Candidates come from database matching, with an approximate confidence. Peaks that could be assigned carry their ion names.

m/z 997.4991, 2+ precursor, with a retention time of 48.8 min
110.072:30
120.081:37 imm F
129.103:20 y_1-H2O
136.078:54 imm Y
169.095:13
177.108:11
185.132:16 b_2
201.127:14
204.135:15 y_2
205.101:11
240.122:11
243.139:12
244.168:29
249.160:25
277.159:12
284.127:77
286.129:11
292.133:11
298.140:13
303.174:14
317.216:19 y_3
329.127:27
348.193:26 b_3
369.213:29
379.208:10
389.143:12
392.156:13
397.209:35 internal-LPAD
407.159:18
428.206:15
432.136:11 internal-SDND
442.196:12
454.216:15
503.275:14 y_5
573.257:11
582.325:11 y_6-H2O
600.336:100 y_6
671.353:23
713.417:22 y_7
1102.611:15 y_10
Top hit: ALYLSDNDFEILPADIGK
Chance of being right: 90%
Close rivals: -
Formula: C91H140N20O30 | Theoretical neutral mass: 1993.0044 Da | Precursor mass error: -10.4 ppm | Matched intensity: 45% | Backbone bonds with an ion: 8 of 17 | Source protein: Ras suppressor protein 1 (RSU1, A0A5F9DDY6) | Protein positions: 138-155 | Taxon: Oryctolagus cuniculus

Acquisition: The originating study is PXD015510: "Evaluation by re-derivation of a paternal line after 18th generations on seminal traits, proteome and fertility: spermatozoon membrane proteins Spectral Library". Source species: Oryctolagus cuniculus cuniculus. Pooled sperm membrane protein extracts resolved by 1D SDS-PAGE, 5 gel slices in-gel trypsin digested; nanoLC C18 30-min gradient on TripleTOF 5600, data-dependent acquisition for SWATH spectral library. Recorded for this sample: strain: paternal line R; material: spermatozoa. Digestion was done with trypsin. Data were collected on TripleTOF 5600.